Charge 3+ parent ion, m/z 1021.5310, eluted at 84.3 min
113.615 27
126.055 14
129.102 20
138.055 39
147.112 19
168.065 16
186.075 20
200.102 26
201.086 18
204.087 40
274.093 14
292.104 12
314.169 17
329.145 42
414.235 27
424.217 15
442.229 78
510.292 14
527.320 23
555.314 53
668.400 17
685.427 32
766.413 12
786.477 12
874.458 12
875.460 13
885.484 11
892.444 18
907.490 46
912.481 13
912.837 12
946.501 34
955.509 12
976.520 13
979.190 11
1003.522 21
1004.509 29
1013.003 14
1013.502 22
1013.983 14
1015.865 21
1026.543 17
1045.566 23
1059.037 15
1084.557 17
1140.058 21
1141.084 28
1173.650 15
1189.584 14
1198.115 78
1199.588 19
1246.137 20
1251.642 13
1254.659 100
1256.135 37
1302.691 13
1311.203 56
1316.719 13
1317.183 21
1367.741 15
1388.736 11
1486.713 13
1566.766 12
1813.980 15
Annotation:
  147.112 y(1)+ +K
  685.427 y(7)+
  786.477 y(8)+ +T
  946.501 y(9)+ +C(cam)
  1045.566 y(10)+ +V
  1173.650 y(11)+ +K
  1813.980 y(17)+
  907.490 y(17)++
  1026.543 y(19)++ +TH
  1141.084 y(21)++ +ND
  1198.115 y(22)++ +N
  1254.659 y(23)++ +L
  1311.203 y(24)++ +I
  1367.741 y(25)++ +L
  200.102 b(3)+ +GAA
  329.145 b(4)+ +E
  442.229 b(5)+ +L
  555.314 b(6)+ +I
  668.400 b(7)+ +L
  1059.037 b(20)++
  1189.584 b(22)++ +C(cam)T
  129.102 y(1)-H2O+
  1246.137 y(23)-NH3++
  1302.691 y(24)-NH3++
  424.217 b(5)-H2O+
  414.235 a(5)+
  527.320 a(6)+
  1015.865 precursor-NH3+++
  201.086 int. AE
  314.169 int. AEL
Proposed peptide: GAAELILNNDTHPSVEIDKVC(cam)TPGGITIK
Estimated confidence: very high
Mods: carbamidomethylation on C21
Molecular formula: C132H220N36O45S
Calculated monoisotopic mass: 3061.5754 Da
Mass error: -1.4 ppm
Backbone bonds with an ion: 14 of 28
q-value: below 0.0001
From protein: Pyrroline-5-carboxylate reductase (proC, A0A6N2X8M3)
Position in protein: 207-235
Residues whose order the peaks leave open: G1-A3, N9-D10, T11-H12, P13-D18, P23-I28

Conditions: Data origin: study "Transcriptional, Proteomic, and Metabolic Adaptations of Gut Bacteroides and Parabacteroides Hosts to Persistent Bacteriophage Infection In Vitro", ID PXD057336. Proteins were cut into peptides with trypsin. Data were collected with HCD fragmentation on Orbitrap Exploris 480.